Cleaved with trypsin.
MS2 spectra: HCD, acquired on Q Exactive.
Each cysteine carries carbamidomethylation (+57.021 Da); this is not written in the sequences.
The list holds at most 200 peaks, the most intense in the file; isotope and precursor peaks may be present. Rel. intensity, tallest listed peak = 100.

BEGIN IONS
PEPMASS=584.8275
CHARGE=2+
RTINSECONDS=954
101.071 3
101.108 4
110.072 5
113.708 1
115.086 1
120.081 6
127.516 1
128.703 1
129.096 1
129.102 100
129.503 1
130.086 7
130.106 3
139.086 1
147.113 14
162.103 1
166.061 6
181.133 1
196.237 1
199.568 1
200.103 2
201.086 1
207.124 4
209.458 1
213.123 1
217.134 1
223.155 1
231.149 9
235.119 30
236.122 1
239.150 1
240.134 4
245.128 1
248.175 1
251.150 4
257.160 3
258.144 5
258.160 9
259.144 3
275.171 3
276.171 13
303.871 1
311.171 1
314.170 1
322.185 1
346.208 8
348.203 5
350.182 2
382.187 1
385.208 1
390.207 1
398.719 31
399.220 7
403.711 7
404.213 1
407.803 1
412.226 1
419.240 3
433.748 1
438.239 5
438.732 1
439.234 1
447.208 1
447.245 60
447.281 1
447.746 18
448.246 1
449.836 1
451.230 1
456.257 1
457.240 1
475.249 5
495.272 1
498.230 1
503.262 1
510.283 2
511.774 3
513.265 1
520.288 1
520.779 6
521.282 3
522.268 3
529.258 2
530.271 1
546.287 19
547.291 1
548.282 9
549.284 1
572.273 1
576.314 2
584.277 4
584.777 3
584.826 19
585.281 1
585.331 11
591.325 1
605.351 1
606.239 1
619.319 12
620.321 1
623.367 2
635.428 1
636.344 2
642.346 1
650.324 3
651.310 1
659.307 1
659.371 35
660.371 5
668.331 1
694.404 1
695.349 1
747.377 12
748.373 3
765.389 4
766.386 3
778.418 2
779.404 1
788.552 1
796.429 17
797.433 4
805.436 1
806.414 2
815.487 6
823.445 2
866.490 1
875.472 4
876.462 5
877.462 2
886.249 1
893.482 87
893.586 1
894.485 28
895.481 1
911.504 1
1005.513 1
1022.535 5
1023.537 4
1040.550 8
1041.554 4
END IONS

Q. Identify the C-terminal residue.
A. It is lysine (K).

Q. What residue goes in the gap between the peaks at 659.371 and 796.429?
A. It works out to 137.058, which fits histidine (H) (residue mass 137.059).

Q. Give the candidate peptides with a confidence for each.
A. KFPHLAEAQK - near certain

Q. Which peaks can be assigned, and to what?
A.
  147.113 y1
  275.171 y2
  346.208 y3
  475.249 y4
  546.287 y5
  659.371 y6
  796.429 y7
  398.719 y7 2+
  893.482 y8
  447.245 y8 2+
  1040.550 y9
  520.779 y9 2+
  276.171 b2
  510.283 b4
  623.367 b5
  694.404 b6
  823.445 b7
  412.226 b7 2+
  1022.535 b9
  511.774 b9 2+
  129.102 y1-H2O
  130.086 y1-NH3
  257.160 y2-H2O
  258.144 y2-NH3
  457.240 y4-H2O
  529.258 y5-NH3
  642.346 y6-NH3
  778.418 y7-H2O
  779.404 y7-NH3
  390.207 y7-NH3 2+
  875.472 y8-H2O
  438.239 y8-H2O 2+
  258.160 b2-H2O
  259.144 b2-NH3
  605.351 b5-H2O
  805.436 b7-H2O
  806.414 b7-NH3
  403.711 b7-NH3 2+
  1005.513 b9-NH3
  503.262 b9-NH3 2+
  101.108 a1
  248.175 a2
  576.314 precursor-NH3 2+
  584.826 precursor 2+
  200.103 internal AQ
  201.086 internal AE
  207.124 internal PH-CO
  217.134 internal FP-CO
  223.155 internal HL-CO
  235.119 internal PH
  245.128 internal FP
  251.150 internal HL
  314.170 internal LAE
  322.185 internal HLA
  348.203 internal PHL
  382.187 internal FPH
  385.208 internal LAEA
  419.240 internal PHLA
  451.230 internal HLAE
  495.272 internal FPHL
  548.282 internal PHLAE
  619.319 internal PHLAEA
  101.071 imm Q
  110.072 imm H
  120.081 imm F
  130.106 y1-H2O iso1
  236.122 internal PH iso1
  399.220 y7 2+ iso1
  404.213 b7-NH3 2+ iso1
  447.746 y8 2+ iso1
  448.246 y8 2+ iso2
  521.282 y9 2+ iso1
  547.291 y5 iso1
  549.284 internal PHLAE iso1
  585.331 precursor 2+ iso1
  620.321 internal PHLAEA iso1
  660.371 y6 iso1
  797.433 y7 iso1
  894.485 y8 iso1
  895.481 y8 iso2
  1023.537 b9 iso1
  1041.554 y9 iso1

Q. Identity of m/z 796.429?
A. The identity of the m/z 796.429 peak is y7: the last 7 residues (HLAEAQK), charge 1+.